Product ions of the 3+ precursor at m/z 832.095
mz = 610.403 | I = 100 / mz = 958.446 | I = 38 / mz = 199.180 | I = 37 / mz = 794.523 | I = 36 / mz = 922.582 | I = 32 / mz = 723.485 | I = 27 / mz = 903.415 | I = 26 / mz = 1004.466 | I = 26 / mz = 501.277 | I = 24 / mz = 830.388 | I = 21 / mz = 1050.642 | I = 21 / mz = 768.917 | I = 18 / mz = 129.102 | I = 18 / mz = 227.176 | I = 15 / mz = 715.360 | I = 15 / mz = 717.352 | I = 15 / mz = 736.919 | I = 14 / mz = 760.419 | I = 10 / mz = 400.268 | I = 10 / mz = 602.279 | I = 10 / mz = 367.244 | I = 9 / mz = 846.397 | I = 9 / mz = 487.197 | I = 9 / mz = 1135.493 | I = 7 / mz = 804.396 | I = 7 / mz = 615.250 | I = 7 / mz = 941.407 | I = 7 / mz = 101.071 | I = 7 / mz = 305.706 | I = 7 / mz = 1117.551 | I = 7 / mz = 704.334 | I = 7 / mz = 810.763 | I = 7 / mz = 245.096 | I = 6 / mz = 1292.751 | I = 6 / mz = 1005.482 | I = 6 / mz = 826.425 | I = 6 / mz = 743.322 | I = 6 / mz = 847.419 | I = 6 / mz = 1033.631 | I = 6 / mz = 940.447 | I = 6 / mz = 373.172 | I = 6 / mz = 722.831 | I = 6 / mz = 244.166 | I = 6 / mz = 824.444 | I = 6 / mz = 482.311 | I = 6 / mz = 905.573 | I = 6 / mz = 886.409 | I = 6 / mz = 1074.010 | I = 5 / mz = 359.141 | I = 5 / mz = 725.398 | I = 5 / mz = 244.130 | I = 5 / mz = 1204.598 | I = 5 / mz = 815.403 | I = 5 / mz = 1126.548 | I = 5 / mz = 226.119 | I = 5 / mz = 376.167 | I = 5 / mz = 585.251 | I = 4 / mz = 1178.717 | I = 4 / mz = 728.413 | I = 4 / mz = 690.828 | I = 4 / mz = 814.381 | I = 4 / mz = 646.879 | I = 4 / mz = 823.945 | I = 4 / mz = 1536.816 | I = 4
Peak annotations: imm. Q at 101.071, y1-18 at 129.102, b2-18 at 226.119, b2 at 244.130, y2 at 244.166, internal-PM[Oxidation] at 245.096, y5^2+ at 305.706, internal-PM[Oxidation]N at 359.141, internal-PIR at 367.244, b3 at 373.172, y3 at 400.268, internal-QPM[Oxidation]N at 487.197, b5-17 at 585.251, b5 at 602.279, y5 at 610.403, y11^2+ at 646.879, b6 at 715.360, b12^2+ at 722.831, y6 at 723.485, y13-64^2+ at 736.919, y13^2+ at 768.917, y7 at 794.523, parent-64^3+ at 810.763, y14-17^2+ at 824.444, parent-17^3+ at 826.425, b7 at 830.388, b15^2+ at 886.409, y8 at 922.582, b8-18 at 940.447, b8 at 958.446, y9-17 at 1033.631, y9 at 1050.642, b19-17^2+ at 1117.551, y10 at 1178.717, y11 at 1292.751, y13 at 1536.816
Possible sequences:
* KDETQLDQPM[Oxidation]NQQQALPIRPK: 99%
Share of listed intensity explained: 65%
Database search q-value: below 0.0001
Protein match: Multidrug and toxin extrusion protein 1 (Slc47a1, Q8K0H1)
Measured neutral mass: 2493.263 Da

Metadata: The material is from Mus musculus. Experimental condition: genotype: wild type; material: kidney; extract: integral membrane fraction (carbonate-extracted); time: adult. The enzyme used for digestion was trypsin.